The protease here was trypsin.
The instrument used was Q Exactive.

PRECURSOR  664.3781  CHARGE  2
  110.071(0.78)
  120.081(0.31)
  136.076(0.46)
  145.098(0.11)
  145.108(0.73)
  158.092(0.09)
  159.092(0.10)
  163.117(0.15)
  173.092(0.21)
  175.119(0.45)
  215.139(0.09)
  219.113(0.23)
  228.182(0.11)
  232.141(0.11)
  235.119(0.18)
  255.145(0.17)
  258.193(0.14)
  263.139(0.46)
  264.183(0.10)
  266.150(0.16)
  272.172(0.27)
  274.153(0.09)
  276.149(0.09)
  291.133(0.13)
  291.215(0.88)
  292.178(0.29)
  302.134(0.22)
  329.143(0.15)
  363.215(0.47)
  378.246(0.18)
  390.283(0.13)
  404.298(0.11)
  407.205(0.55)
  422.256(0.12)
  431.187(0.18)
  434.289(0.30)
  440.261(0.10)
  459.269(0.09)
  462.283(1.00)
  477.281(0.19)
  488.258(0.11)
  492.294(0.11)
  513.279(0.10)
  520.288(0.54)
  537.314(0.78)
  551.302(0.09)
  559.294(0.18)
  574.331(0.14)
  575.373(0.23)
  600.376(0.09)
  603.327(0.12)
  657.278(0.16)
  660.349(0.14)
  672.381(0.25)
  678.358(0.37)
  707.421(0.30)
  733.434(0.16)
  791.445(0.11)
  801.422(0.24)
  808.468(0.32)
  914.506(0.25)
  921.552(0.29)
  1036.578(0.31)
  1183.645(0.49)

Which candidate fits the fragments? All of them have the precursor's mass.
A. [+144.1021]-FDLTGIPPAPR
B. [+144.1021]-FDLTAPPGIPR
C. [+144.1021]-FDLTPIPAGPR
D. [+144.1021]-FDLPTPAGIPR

Candidate A. Matched b and y ion counts: 13 for A, 9 for B, 9 for C and 8 for D.

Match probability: 0.99
Ion assignments: 120.08 -> Imm-F, 145.11 -> cleaved tag, 158.09 -> y1-NH3, 175.12 -> y1, 255.15 -> y2-NH3, 264.18 -> a1, 266.15 -> int PPA, 272.17 -> y2, 292.18 -> b1, 407.21 -> b2, 440.26 -> y4, 492.29 -> a3, 520.29 -> b3, 537.31 -> y5, 603.33 -> b4-H2O, 660.35 -> b5-H2O, 678.36 -> b5, 707.42 -> y7, 791.45 -> b6, 808.47 -> y8, 921.55 -> y9, 1036.58 -> y10